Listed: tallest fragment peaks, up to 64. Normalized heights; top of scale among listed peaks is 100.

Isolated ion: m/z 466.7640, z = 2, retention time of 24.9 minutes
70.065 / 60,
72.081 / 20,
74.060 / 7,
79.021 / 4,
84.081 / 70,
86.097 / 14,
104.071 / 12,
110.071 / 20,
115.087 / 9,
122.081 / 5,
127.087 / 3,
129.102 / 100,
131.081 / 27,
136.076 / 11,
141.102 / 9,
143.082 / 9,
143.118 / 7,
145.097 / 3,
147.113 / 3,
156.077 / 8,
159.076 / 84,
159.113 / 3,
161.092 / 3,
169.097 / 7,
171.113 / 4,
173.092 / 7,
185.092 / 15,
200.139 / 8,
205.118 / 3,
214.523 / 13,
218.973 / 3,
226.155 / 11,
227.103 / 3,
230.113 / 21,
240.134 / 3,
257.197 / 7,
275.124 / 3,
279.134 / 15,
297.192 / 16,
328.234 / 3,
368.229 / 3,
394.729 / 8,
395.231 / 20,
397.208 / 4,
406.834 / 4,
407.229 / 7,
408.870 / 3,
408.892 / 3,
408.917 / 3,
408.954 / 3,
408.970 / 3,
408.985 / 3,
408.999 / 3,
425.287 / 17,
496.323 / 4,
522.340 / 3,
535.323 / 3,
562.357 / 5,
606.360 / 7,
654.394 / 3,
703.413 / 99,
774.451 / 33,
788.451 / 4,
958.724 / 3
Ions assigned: 279.13 [y2 +PY], 407.23 [y3 +K], 535.32 [y4 +K], 606.36 [y5 +A], 703.41 [y6 +P], 774.45 [y7 +A], 159.08 [b2 +SA], 230.11 [b3 +A], 654.39 [b7], 131.08 [a2], 115.09 [AA-CO internal], 141.10 [AP-CO internal], 143.08 [AA internal], 169.10 [AP internal], 200.14 [AK internal], 226.16 [KP internal], 240.13 [AAP internal], 257.20 [KK internal], 297.19 [PAK internal], 328.23 [AKK internal], 368.23 [APAK internal], 425.29 [PAKK internal], 522.34 [PAKKP internal], 70.07 [P immonium], 84.08 [K-NH3 immonium], 136.08 [Y immonium]
First choice: SAAPAKKPY (confident, 99%)
Elemental formula: C43H69N11O12
Calculated mass: 931.5127 Da
Mass error: +0.8 ppm
Matched intensity: 62%
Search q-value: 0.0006
Protein: Tight junction-associated protein 1 (TJAP1, Q5JTD0)
Location: 3-11
Organism: Homo sapiens
Measured neutral mass: 931.513 Da

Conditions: Organisms in this study: Homo sapiens and Human immunodeficiency virus 1. Sample details: strain: CD4.221-C*12:02; material: B lymphoblastoid cells; treatment: HIV-1 NL4-3 PolV472A infection; genotype: virus Pol V472A mutant; time: 3 days post infection; extract: HLA class I peptides (W6/32 immunoprecipitation); fraction: odd fraction pool. Take into account that no protease digestion was applied to these peptides. Which instrument? Q Exactive HF.